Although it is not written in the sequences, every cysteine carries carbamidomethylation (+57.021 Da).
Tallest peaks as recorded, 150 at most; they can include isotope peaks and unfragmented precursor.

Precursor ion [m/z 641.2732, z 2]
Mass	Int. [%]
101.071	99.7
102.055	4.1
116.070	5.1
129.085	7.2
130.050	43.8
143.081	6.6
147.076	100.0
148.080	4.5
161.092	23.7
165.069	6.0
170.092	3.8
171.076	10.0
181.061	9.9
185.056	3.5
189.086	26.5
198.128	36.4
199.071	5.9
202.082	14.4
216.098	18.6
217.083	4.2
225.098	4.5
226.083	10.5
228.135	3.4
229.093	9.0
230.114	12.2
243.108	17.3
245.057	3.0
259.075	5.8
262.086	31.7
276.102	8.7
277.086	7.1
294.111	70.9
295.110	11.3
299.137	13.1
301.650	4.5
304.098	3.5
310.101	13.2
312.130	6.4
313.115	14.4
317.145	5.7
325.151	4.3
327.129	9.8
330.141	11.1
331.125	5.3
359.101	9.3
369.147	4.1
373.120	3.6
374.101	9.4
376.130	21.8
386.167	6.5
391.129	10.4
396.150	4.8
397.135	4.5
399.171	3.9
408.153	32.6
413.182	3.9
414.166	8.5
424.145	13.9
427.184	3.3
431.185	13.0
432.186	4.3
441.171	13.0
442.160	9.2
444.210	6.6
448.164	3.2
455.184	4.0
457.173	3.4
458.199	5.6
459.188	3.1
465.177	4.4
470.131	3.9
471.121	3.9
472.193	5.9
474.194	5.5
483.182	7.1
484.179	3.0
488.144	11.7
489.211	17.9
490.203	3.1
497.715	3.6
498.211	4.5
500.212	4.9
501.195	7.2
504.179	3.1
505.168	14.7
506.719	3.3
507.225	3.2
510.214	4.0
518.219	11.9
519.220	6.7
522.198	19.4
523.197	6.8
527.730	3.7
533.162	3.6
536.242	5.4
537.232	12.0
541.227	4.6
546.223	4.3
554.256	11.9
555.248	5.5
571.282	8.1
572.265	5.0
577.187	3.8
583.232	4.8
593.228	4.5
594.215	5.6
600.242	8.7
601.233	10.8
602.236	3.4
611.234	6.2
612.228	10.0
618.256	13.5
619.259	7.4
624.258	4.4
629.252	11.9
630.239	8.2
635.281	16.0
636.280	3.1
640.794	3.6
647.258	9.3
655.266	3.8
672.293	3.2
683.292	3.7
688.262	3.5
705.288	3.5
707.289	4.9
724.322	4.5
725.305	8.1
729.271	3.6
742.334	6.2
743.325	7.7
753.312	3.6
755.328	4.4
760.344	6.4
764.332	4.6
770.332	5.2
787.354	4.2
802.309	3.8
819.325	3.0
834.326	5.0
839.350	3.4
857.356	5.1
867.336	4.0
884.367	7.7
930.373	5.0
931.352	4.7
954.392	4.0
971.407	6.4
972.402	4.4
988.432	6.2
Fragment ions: 147.076 y1, 294.111 y2, 408.153 y3, 522.198 y4, 635.281 y5, 189.086 b2, 317.145 b3, 431.185 b4, 518.219 b5, 647.258 b6, 760.344 b7, 988.432 b9, 130.050 y1-NH3, 230.114 y2-CH4SO, 276.102 y2-H2O, 277.086 y2-NH3, 391.129 y3-NH3, 458.199 y4-CH4SO, 505.168 y4-NH3, 571.282 y5-CH4SO, 618.256 y5-NH3, 787.354 y7-CH4SO, 834.326 y7-NH3, 171.076 b2-H2O, 299.137 b3-H2O, 413.182 b4-H2O, 414.166 b4-NH3, 500.212 b5-H2O, 501.195 b5-NH3, 629.252 b6-H2O, 630.239 b6-NH3, 742.334 b7-H2O, 743.325 b7-NH3, 857.356 b8-NH3, 971.407 b9-NH3, 161.092 a2, 199.071 internal-SE-H2O, 202.082 internal-NS, 216.098 internal-SQ, 217.083 internal-SE, 228.135 internal-LN, 229.093 internal-NN, 243.108 internal-QN, 262.086 internal-NM(+15.99), 312.130 internal-SQN-H2O, 313.115 internal-NSE-H2O, 330.141 internal-SQN, 331.125 internal-NSE, 376.130 internal-NNM(+15.99), 444.210 internal-NSEL, 489.211 internal-LNNM(+15.99), 101.071 imm Q, 102.055 imm E, 148.080 y1 iso1, 432.186 b4 iso1, 519.220 b5 iso1, 523.197 y4 iso1, 619.259 y5-NH3 iso1, 636.280 y5 iso1, 972.402 b9-NH3 iso1
Leading candidate: TSQNSELNNM(+15.99)Q (prob. 99%)
Mods: oxidation on M10
Elemental formula: C48H80N16O23S
Monoisotopic mass: 1280.5303 Da
Share of listed intensity explained: 63%
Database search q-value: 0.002
From protein: Keratin, type II cytoskeletal 2 epidermal (KRT2, P35908)
Protein positions: 248-258
Termini: one end was not made by the enzyme
Residues whose order the peaks leave open: T1-S2

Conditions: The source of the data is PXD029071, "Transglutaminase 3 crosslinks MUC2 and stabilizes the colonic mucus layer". The sample was taken from Mus musculus. Experimental condition: strain: C57BL/6N; material: colonic mucus, MUC2 gel band; genotype: wild type. The protease here was trypsin. Instrument = Q Exactive HF.